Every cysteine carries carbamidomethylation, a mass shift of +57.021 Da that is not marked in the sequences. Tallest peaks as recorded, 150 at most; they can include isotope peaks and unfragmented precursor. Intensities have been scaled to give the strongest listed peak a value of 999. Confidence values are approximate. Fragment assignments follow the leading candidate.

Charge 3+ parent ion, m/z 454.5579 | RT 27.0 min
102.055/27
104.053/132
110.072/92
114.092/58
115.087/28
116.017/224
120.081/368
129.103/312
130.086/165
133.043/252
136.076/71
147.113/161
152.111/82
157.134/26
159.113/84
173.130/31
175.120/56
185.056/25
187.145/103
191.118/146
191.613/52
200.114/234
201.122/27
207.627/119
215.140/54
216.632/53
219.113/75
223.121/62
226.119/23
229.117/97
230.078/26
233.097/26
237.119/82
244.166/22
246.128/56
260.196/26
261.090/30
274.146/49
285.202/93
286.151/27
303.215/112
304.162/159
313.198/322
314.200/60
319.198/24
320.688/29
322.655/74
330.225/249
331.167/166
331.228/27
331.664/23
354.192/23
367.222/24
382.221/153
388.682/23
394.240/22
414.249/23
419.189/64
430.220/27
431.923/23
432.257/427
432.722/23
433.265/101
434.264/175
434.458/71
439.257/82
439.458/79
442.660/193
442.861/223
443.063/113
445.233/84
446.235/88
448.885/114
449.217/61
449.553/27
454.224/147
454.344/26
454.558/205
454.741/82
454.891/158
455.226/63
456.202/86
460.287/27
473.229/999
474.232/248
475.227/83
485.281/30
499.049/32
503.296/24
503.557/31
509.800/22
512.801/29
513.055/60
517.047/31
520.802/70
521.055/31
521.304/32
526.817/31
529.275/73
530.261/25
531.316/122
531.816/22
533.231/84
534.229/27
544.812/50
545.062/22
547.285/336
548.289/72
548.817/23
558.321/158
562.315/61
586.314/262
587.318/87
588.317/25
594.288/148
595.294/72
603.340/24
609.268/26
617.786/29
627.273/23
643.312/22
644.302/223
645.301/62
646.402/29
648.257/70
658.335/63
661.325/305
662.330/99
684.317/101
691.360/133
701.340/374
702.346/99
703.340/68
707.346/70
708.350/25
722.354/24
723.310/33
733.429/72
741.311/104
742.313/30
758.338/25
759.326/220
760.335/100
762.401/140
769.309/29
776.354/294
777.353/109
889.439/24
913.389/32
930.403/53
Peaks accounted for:
y1 +K	147.11
y2 +R	303.22
y2 2+	152.11
y3 +E	432.26
y3 2+	216.63
y4 +D	547.29
y4 2+	274.15
y5 +N	661.33
y5 2+	331.17
y6 +D	776.35
y6 2+	388.68
y7 +L	889.44
b1 +(+43.01)-R	200.11
b2 +I	313.20
b3 +C	473.23
b3 2+	237.12
b4 +L	586.31
b5 +D	701.34
b7 +ND	930.40
y1-H2O	129.10
y1-NH3	130.09
y3-H2O	414.25
y3-H2O 2+	207.63
y4-H2O	529.28
y4-NH3	530.26
y5-H2O	643.31
y5-NH3	644.30
y5-NH3 2+	322.66
y6-H2O	758.34
y6-NH3	759.33
b3-NH3	456.20
b5-NH3	684.32
b7-NH3	913.39
a2	285.20
a3	445.23
a4	558.32
precursor-NH3 3+	448.89
precursor 3+	454.56
internal-LD-CO	201.12
internal-LD	229.12
internal-DN	230.08
internal-ER	286.15
immonium E	102.06
immonium C(cam)	133.04
b2 13C	314.20
precursor-NH3 3+ 13C	449.22
precursor-NH3 3+ 13C2	449.55
precursor 3+ 13C	454.89
precursor 3+ 13C2	455.23
b3 13C	474.23
y4 13C	548.29
b4 13C	587.32
b4 13C2	588.32
y5-NH3 13C	645.30
y5 13C	662.33
b5 13C	702.35
y6-NH3 13C	760.34
y6 13C	777.35
Matches:
- (+43.01)-RICLDNDERK (prob. 99%)
Molecular formula: C53H92N20O20S; Monoisotopic mass: 1360.6517 Da; Precursor error: +0.1 ppm; Protein match: Centromere protein C (CENPC, Q03188)

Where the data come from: Organism of origin: Homo sapiens. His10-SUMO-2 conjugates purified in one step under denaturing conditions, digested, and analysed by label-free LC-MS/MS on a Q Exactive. Conditions of this sample: strain: U2OS; treatment: untreated; time: 0 h; extract: His10-SUMO-2 conjugate purification (denaturing). The protease used was trypsin. Fragmentation used: HCD.